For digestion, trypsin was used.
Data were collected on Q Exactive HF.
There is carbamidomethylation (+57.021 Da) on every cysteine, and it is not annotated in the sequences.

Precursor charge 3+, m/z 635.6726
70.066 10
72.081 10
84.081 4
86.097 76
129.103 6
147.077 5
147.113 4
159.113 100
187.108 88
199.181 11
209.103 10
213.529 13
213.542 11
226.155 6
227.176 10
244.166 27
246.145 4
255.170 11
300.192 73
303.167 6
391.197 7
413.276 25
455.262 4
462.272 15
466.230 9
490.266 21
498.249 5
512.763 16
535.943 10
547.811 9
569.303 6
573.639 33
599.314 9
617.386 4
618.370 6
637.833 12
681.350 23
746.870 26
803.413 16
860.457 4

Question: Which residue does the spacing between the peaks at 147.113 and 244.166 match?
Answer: That is a gap of 97.053, so it matches proline (P) (residue mass 97.053).

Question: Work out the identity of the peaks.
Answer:
147.11  y(1) +K
244.17  y(2) +P
455.26  y(4) +PN
599.31  y(6) +GS
512.76  y(10)^2+
569.30  y(11)^2+ +L
637.83  y(12)^2+ +H
681.35  y(13)^2+ +S
746.87  y(14)^2+ +M
803.41  y(15)^2+ +L
535.94  y(15)^3+
573.64  y(16)^3+ +I
187.11  b(2) +SV
300.19  b(3) +I
413.28  b(4) +L
547.81  b(10)^2+
129.10  y(1)-18
226.16  y(2)-18
159.11  a(2)
199.18  int IL-28
227.18  int IL
70.07  immonium P
72.08  immonium V
84.08  immonium K-17
86.10  immonium L/I

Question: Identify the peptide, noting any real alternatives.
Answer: SVILMSHLGRPDGSPNPK
Confidence: 0.99